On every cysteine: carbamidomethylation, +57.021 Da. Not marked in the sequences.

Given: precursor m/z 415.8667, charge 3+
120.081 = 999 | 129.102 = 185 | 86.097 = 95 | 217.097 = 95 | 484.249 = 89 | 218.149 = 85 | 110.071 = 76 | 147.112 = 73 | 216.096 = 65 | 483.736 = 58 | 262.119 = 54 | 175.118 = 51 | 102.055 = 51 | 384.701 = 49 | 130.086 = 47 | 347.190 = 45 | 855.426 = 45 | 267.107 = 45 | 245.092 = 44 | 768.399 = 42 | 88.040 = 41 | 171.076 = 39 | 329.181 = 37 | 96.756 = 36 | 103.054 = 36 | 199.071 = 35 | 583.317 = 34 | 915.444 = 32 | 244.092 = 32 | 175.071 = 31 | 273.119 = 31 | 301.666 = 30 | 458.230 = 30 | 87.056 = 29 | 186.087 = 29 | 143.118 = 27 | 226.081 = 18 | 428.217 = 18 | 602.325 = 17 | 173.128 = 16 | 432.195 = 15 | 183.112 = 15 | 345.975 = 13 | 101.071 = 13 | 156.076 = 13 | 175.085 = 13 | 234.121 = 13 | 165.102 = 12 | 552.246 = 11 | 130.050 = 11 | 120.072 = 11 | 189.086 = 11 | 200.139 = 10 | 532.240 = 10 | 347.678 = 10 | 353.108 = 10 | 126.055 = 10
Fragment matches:
120.081,imm. F
129.102,y1-18
484.249,y4
218.149,y2
110.071,imm. H
147.112,y1
216.096,internal-NE-28
483.736,y9-18(2+)
262.119,b2
102.055,imm. E
384.701,y7(2+)
130.086,y1-17
347.190,y3
855.426,y8
267.107,internal-HE
245.092,b2-17
768.399,y7
329.181,y3-18
583.317,y5
244.092,internal-NE
273.119,internal-SGQ
87.056,imm. N
186.087,internal-GQ
226.081,internal-NE-18
428.217,y8(2+)
101.071,imm. Q
234.121,a2
200.139,y2-18
347.678,y6-17(2+)
Potential peptides:
1) FNESGQVHEAK (almost certain, 99%)
Elemental formula: C53H80N16O19; Theoretical neutral mass: 1244.5786 Da; Mass error: -0.2 ppm; Share of listed intensity explained: 75%; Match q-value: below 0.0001; Source protein: Dihydrolipoamide acetyltransferase component of pyruvate dehydrogenase complex (TRIADDRAFT_28052, B3S109); Observed mass: 1244.578 Da

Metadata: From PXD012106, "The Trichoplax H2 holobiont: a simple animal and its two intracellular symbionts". Sample origin: Trichoplax sp. H2. Sample details: material: whole animals. Proteins were digested with trypsin. How were the spectra acquired? On Q Exactive, using HCD.